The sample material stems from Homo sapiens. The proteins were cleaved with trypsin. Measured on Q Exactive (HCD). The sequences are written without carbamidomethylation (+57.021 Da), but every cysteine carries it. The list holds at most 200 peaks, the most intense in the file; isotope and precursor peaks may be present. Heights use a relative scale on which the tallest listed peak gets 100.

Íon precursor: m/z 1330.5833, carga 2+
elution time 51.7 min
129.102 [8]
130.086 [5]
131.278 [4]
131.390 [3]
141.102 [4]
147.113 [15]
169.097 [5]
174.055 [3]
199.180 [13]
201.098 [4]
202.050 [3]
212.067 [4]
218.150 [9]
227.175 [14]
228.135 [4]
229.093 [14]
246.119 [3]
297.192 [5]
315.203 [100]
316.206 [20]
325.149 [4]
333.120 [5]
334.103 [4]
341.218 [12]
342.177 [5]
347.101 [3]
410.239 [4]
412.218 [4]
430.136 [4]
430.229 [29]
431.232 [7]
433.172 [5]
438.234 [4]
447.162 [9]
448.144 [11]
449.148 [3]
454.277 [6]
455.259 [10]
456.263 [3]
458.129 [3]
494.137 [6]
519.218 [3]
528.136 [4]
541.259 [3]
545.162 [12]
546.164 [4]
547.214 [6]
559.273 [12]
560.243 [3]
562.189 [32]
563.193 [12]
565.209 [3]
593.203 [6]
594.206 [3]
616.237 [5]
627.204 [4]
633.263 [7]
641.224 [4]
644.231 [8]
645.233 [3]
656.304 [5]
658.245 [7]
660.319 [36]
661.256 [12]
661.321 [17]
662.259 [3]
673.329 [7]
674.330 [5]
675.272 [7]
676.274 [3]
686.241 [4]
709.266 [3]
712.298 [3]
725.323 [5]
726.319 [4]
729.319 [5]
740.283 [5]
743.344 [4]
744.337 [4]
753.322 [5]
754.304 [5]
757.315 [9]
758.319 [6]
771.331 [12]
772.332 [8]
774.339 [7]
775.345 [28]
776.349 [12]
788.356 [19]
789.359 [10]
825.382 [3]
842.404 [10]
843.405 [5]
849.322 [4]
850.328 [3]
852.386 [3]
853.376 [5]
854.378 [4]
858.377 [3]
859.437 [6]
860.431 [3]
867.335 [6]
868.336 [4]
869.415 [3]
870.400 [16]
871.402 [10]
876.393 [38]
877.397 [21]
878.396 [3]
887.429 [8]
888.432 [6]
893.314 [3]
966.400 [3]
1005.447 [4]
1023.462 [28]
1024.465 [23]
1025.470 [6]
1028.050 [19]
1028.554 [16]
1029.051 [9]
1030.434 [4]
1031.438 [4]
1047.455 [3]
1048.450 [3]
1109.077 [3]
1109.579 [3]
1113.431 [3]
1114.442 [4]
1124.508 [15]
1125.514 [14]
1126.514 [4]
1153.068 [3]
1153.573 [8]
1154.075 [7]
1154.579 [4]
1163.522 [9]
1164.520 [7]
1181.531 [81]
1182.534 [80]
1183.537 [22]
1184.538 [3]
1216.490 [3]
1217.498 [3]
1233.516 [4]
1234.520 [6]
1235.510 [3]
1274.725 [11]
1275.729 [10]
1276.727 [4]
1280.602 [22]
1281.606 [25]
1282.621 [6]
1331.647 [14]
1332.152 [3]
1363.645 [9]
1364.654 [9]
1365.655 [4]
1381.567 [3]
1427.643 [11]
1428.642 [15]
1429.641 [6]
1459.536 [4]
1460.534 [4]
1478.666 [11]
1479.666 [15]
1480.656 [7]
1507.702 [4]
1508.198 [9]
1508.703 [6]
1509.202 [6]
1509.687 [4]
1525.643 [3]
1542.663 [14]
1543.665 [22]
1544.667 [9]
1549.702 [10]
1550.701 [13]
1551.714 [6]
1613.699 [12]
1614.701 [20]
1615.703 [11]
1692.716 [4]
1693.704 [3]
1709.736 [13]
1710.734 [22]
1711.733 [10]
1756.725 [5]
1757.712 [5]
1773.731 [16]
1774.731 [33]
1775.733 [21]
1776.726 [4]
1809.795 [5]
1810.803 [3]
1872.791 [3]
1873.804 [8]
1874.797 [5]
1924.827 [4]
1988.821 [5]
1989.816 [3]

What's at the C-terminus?
It is lysine (K).

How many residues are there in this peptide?
Length: 23 residues.

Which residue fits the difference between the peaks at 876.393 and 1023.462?
The observed gap, 147.069, agrees with the residue mass of phenylalanine (F), 147.068.

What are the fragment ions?
147.113 → y1
218.150 → y2
315.203 → y3
430.229 → y4
559.273 → y5
660.319 → y6
775.345 → y7
876.393 → y8
1023.462 → y9
1124.508 → y10
1181.531 → y11
1280.602 → y12
1427.643 → y13
1542.663 → y14
1613.699 → y15
1773.731 → y16
1872.791 → y17
227.175 → b2
341.218 → b3
455.259 → b4
673.329 → b5
788.356 → b6
887.429 → b7
1047.455 → b8
1233.516 → b10
129.102 → y1-H2O
130.086 → y1-NH3
297.192 → y3-H2O
412.218 → y4-H2O
541.259 → y5-H2O
858.377 → y8-H2O
1005.447 → y9-H2O
1163.522 → y11-H2O
1363.645 → y13-CH4SO
1478.666 → y14-CH4SO
1525.643 → y14-NH3
1549.702 → y15-CH4SO
1709.736 → y16-CH4SO
438.234 → b4-NH3
656.304 → b5-NH3
771.331 → b6-NH3
869.415 → b7-H2O
870.400 → b7-NH3
1030.434 → b8-NH3
1216.490 → b10-NH3
199.180 → a2
141.102 → internal-PA-CO
169.097 → internal-PA
201.098 → internal-NN-CO
228.135 → internal-LN
229.093 → internal-NN
333.120 → internal-NW[Dioxidation]
334.103 → internal-W[Dioxidation]D
342.177 → internal-LNN
347.101 → internal-CAD
433.172 → internal-W[Dioxidation]DV
447.162 → internal-NNW[Dioxidation]
448.144 → internal-NW[Dioxidation]D
494.137 → internal-CADM[Oxidation]
547.214 → internal-NW[Dioxidation]DV
560.243 → internal-LNNW[Dioxidation]
562.189 → internal-NNW[Dioxidation]D
593.203 → internal-W[Dioxidation]DVC
316.206 → y3 iso1
431.232 → y4 iso1
449.148 → internal-NW[Dioxidation]D iso1
456.263 → b4 iso1
563.193 → internal-NNW[Dioxidation]D iso1
594.206 → internal-W[Dioxidation]DVC iso1
661.321 → y6 iso1
674.330 → b5 iso1
772.332 → b6-NH3 iso1
776.349 → y7 iso1
789.359 → b6 iso1
871.402 → b7-NH3 iso1
877.397 → y8 iso1
878.396 → y8 iso2
888.432 → b7 iso1
1024.465 → y9 iso1
1025.470 → y9 iso2
1031.438 → b8-NH3 iso1
1048.450 → b8 iso1
1125.514 → y10 iso1
1126.514 → y10 iso2
1164.520 → y11-H2O iso1
1182.534 → y11 iso1
1183.537 → y11 iso2
1184.538 → y11 iso3
1217.498 → b10-NH3 iso1
1234.520 → b10 iso1
1281.606 → y12 iso1
1364.654 → y13-CH4SO iso1
1365.655 → y13-CH4SO iso2
1428.642 → y13 iso1
1429.641 → y13 iso2
1479.666 → y14-CH4SO iso1
1543.665 → y14 iso1
1544.667 → y14 iso2
1550.701 → y15-CH4SO iso1
1551.714 → y15-CH4SO iso2
1614.701 → y15 iso1
1615.703 → y15 iso2
1710.734 → y16-CH4SO iso1
1711.733 → y16-CH4SO iso2
1774.731 → y16 iso1
1775.733 → y16 iso2
1776.726 → y16 iso3
1873.804 → y17 iso1
1874.797 → y17 iso2

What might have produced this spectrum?
LLNNW[Dioxidation]DVCADM[Oxidation]VGTFTDTEDPAK (0.90)

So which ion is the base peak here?
That peak, m/z 315.203, is y3: the last 3 residues (PAK), charge 1+.